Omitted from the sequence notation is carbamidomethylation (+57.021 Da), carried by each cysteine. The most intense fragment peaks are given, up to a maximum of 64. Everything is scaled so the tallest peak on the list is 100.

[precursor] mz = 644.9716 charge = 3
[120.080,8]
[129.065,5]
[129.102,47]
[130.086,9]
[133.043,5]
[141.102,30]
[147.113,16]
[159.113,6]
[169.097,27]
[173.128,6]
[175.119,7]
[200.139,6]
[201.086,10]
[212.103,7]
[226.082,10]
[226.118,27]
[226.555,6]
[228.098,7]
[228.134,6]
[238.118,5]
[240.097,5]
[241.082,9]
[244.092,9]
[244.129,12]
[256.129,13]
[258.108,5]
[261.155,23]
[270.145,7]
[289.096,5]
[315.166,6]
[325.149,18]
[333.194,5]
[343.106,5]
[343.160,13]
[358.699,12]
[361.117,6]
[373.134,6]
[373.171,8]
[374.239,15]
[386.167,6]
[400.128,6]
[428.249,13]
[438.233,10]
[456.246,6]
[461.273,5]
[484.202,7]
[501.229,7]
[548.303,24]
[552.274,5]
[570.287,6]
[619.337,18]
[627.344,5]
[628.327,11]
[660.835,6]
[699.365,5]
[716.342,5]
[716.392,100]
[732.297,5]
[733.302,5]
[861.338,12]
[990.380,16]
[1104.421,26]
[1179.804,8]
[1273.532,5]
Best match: DKEQCAEENIPASSLNK (99%)
Chemical formula: C78H129N23O32S
Bonds covered: 14 of 16
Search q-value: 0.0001
Protein: Integrator complex subunit 6 (INTS6, Q9UL03)
Residues: 779-795
Peaks accounted for: 147.113 y(1), 261.155 y(2), 374.239 y(3), 461.273 y(4), 548.303 y(5), 619.337 y(6), 716.392 y(7), 358.699 y(7)(2+), 244.129 b(2), 373.171 b(3), 501.229 b(4), 732.297 b(6), 861.338 b(7), 990.380 b(8), 1104.421 b(9), 129.102 y(1)-H2O, 130.086 y(1)-NH3, 699.365 y(7)-NH3, 226.118 b(2)-H2O, 484.202 b(4)-NH3, 141.102 int PA-CO, 169.097 int PA, 200.139 int NI-CO, 201.086 int AE, 226.082 int EN-H2O, 228.134 int NI, 238.118 int PAS-H2O, 240.097 int EQ-H2O, 244.092 int EN, 256.129 int PAS, 258.108 int EQ, 289.096 int QC, 315.166 int SLN, 343.106 int CAE-H2O, 343.160 int PASS, 361.117 int CAE, 373.134 int EEN, 456.246 int PASSL, 570.287 int PASSLN, 133.043 immonium C(cam)

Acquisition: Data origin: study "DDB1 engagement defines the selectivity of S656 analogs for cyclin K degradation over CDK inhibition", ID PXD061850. Taxonomy: Homo sapiens. Recorded for this sample: strain: OCI-AML5; material: cells. Proteolytic enzyme: trypsin. For these measurements the instrument was Q Exactive HF and fragmentation was done by HCD.